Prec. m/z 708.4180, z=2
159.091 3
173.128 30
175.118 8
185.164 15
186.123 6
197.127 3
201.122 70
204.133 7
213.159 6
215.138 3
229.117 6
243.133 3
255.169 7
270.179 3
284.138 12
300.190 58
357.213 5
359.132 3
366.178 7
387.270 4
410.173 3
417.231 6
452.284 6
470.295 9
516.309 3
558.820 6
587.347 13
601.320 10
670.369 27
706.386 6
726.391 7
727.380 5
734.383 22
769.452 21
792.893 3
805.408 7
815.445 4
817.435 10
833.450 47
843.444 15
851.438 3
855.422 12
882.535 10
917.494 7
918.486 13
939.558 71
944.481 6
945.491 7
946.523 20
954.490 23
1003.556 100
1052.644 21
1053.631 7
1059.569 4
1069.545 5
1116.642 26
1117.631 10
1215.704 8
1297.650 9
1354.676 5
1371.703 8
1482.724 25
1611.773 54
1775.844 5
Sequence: SLVIGIVM(ox)AEVLR (confidence 99%)
Modified residues: oxidation on M8; Error: -0.2 ppm; Explained intensity: 62%; Neutral mass: 1414.821 Da
Ions assigned: 173.128: a2 | 175.118: y1 | 185.164: int. LV-CO | 201.122: b2 | 213.159: int. LV | 229.117: int. EV | 270.179: int. VIG | 300.190: b3 | 387.270: y3 | 417.231: y7++ | 452.284: b5-H2O | 470.295: b5 | 516.309: y4 | 558.820: y10++ | 587.347: y5 | 734.383: y6 | 769.452: y7-CH4SO | 815.445: y7-H2O | 833.450: y7 | 882.535: y8-CH4SO | 939.558: y9-CH4SO | 946.523: y8 | 1003.556: y9 | 1052.644: y10-CH4SO | 1116.642: y10 | 1215.704: y11

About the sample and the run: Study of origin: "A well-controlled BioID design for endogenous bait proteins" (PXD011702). Biological source: Homo sapiens. Enzyme: trypsin. Instrument used: Q Exactive. Note that fragments of known charge are reported as if singly charged.